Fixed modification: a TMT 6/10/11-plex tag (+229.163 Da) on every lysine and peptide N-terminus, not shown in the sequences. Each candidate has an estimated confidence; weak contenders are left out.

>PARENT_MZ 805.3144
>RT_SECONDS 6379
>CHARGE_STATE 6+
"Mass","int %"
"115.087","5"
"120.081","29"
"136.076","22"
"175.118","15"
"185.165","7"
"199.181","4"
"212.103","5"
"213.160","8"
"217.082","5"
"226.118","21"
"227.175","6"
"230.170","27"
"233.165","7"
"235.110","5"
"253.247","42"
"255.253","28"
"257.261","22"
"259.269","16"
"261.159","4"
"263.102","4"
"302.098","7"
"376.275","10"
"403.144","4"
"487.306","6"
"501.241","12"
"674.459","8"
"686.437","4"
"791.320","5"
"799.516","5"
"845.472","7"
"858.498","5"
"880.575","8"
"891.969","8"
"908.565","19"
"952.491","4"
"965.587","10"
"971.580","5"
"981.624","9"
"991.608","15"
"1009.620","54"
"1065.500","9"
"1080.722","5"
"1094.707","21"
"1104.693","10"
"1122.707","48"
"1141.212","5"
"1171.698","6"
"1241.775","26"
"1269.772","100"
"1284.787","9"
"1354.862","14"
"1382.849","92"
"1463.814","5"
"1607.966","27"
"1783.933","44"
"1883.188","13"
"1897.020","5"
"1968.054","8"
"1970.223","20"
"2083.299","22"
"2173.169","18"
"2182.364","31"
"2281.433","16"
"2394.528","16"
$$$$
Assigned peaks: 1269.772 b7 | 1382.849 b8 | 1009.620 b5 | 1122.707 b6 | 2182.364 y16 | 120.081 Imm-F | 230.170 whole tag | 1607.966 b10 | 1241.775 a7 | 2083.299 y15 | 136.076 Imm-Y | 226.118 internal PQ | 1094.707 a6 | 1970.223 y14 | 908.565 b4 | 2173.169 b15 | 2394.528 y18 | 2281.433 y17 | 991.608 b5-H2O | 175.118 y1 | 1354.862 a8 | 1883.188 y13 | 501.241 y4 | 1104.693 b6-H2O | 981.624 a5 | 1284.787 y9 | 213.160 internal LV | 674.459 b2 | 880.575 a4 | 185.165 internal LV-CO | 233.165 internal IF-CO | 302.098 internal DAD | 1171.698 y8 | 227.175 internal IL | 217.082 internal TD | 212.103 internal PN | 971.580 y6 | 1141.212 y17(2+) | 858.498 y5 | 1463.814 b22-H2O(2+) | 263.102 internal DF | 261.159 internal IF | 403.144 internal TDAD | 199.181 internal IL-CO
Proposed peptide: SKPHTIFLPQYTDADFILVVLSGKAILTVLKPNDR
Certainty: very high, 99%
Not ruled out: nothing close
Molecular formula: C214[13C]16H373N49[15N]4O58
Share of listed intensity explained: 76%
Bond coverage: 20 of 34
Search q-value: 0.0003
Source protein: Cupin type-1 domain-containing protein (KIW84_056028, A0A9D4X1R0)

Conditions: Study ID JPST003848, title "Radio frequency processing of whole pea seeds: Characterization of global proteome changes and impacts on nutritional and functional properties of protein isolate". organism=Lathyrus oleraceus subsp. oleraceus. Sample conditions: material: seed protein isolate. Protease: trypsin. Recorded on Q Exactive.